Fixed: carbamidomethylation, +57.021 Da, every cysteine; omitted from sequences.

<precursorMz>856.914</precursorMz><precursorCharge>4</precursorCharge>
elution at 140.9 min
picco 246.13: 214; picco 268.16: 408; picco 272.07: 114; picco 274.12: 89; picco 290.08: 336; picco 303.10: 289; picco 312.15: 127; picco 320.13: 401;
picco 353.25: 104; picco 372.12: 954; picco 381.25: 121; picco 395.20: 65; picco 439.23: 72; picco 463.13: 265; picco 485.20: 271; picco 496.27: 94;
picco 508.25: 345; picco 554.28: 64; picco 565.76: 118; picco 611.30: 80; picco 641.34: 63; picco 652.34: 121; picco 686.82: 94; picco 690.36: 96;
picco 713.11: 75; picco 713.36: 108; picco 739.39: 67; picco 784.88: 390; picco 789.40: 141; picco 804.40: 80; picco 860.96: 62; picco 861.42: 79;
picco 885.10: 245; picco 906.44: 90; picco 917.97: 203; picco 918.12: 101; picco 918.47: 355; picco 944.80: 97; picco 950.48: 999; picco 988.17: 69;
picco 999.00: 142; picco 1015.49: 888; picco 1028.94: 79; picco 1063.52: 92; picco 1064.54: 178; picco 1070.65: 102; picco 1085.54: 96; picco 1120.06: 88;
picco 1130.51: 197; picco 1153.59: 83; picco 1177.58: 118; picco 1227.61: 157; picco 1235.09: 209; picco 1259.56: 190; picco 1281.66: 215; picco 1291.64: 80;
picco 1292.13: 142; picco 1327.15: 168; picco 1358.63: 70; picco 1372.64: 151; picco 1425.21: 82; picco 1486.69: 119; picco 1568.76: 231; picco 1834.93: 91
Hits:
- (+42.01)-MECIPVAIDDLEGKKDPVLEDPEHNVYTR, 0.99
PTMs: acetylation on the N-terminus | Monoisotopic mass: 3423.6327 Da | Measured neutral mass: 3423.627 Da | Residues the ladder does not order: M1-E2, G13-K14, K15-D16, P17-V18, P22-E23, N25-V26, Y27-R29
Fragment assignments:
picco 246.13: 214 CI-CO internal; picco 268.16: 408 PVA internal; picco 272.07: 114 EC-H2O internal; picco 274.12: 89 CI internal; picco 290.08: 336 EC internal; picco 303.10: 289 b2; picco 312.15: 127 DPV internal; picco 320.13: 401 none;
picco 353.25: 104 none; picco 372.12: 954 none; picco 381.25: 121 IPVA internal; picco 395.20: 65 y6 2+; picco 439.23: 72 y3; picco 463.13: 265 b3; picco 485.20: 271 none; picco 496.27: 94 PVAID internal;
picco 508.25: 345 y8 2+; picco 554.28: 64 PVLED internal; picco 565.76: 118 y9 2+; picco 611.30: 80 PVAIDD internal; picco 641.34: 63 none; picco 652.34: 121 y5; picco 686.82: 94 y11 2+; picco 690.36: 96 none;
picco 713.11: 75 none; picco 713.36: 108 none; picco 739.39: 67 none; picco 784.88: 390 y13 2+; picco 789.40: 141 y6; picco 804.40: 80 none; picco 860.96: 62 none; picco 861.42: 79 y22 3+;
picco 885.10: 245 y23 3+; picco 906.44: 90 y15 2+; picco 917.97: 203 none; picco 918.12: 101 y24 3+; picco 918.47: 355 none; picco 944.80: 97 none; picco 950.48: 999 y25 3+; picco 988.17: 69 y26 3+;
picco 999.00: 142 y17 2+; picco 1015.49: 888 y8; picco 1028.94: 79 none; picco 1063.52: 92 y18 2+; picco 1064.54: 178 none; picco 1070.65: 102 none; picco 1085.54: 96 none; picco 1120.06: 88 y19 2+;
picco 1130.51: 197 y9; picco 1153.59: 83 none; picco 1177.58: 118 y20 2+; picco 1227.61: 157 none; picco 1235.09: 209 y21 2+; picco 1259.56: 190 y10; picco 1281.66: 215 none; picco 1291.64: 80 y22 2+;
picco 1292.13: 142 y22 2+ isotope; picco 1327.15: 168 y23 2+; picco 1358.63: 70 none; picco 1372.64: 151 y11; picco 1425.21: 82 y25 2+; picco 1486.69: 119 none; picco 1568.76: 231 y13; picco 1834.93: 91 none

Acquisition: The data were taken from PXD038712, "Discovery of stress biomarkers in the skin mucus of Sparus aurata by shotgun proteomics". Taxonomy: Sparus aurata. Sample conditions: material: skin mucus; treatment: hypoxia. Peptides were produced with trypsin as the protease. Instrument = Q Exactive.